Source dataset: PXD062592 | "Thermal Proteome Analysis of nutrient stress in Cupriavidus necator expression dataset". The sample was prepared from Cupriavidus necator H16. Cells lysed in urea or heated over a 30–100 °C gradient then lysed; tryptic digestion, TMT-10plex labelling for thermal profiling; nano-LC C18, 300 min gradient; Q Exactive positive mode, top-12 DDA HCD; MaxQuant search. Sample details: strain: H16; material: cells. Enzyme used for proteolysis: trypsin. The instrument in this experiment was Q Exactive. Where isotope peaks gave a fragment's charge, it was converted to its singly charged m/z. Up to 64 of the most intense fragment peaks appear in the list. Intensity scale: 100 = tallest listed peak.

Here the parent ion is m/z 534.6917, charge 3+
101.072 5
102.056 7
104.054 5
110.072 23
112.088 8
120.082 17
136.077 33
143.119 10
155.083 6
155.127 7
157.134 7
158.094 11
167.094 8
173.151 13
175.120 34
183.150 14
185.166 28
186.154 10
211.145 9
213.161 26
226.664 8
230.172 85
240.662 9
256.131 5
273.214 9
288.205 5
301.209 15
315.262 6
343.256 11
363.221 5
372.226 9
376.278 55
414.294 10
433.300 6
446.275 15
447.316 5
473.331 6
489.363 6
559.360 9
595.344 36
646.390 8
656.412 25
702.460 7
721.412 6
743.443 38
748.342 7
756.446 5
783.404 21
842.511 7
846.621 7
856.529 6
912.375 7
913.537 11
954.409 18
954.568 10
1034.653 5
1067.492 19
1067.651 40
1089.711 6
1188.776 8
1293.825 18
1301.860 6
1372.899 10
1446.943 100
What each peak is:
  230.172 intact tag
  376.278 y1
  301.209 b1
  414.294 b2
  273.214 a1
  1188.776 y6
  846.621 y3
  102.056 imm(E)
  1089.711 y5
  1301.860 y7
  756.446 b5
Proposed peptides:
  (tmt)-AIVNELK(tmt)K(tmt), highly likely, 90%
Precursor mass error: +3.0 ppm
Explained intensity: 22%
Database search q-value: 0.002
Precursor neutral mass: 1601.053 Da
Order taken from the database: N4-E5, L6-K7